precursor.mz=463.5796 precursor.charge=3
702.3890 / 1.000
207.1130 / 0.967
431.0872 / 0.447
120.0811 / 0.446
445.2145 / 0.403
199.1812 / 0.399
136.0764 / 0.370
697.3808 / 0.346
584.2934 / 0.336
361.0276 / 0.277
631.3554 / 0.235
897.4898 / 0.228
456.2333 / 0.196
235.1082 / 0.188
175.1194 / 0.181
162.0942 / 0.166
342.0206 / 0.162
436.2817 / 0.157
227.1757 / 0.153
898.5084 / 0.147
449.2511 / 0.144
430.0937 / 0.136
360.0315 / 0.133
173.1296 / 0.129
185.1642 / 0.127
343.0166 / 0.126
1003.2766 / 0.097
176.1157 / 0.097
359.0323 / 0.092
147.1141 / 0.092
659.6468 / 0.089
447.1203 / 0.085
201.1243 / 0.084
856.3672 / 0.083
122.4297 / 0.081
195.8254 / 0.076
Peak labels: 175.1194 is y1; 456.2333 is y4; 584.2934 is y5; 697.3808 is y6; 897.4898 is y8; 449.2511 is y8++; 235.1082 is b2; 207.1130 is a2; 120.0811 is imm. F
ID: SFSGISLIQGHSR - 0.99
PTMs: none | Elemental formula: C60H97N19O19 | Precursor error: -2.8 ppm | Intensity explained: 36% | Bonds covered: 6 of 12 | Protein: DNA, SC011 (AO090011000198, Q2U128) | Location: 831-843 | Order taken from the database: S1-F2, S3-I5, S6-L7, G10-S12

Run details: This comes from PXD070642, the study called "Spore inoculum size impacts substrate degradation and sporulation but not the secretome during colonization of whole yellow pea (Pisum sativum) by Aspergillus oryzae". The study's record names Lathyrus oleraceus and Aspergillus oryzae RIB40. Sample conditions: material: aqueous extract of colonized pea; time: 7 days; medium: whole yellow pea (solid-state fermentation). Proteolysis was carried out with trypsin. Instrument: Orbitrap Exploris 480.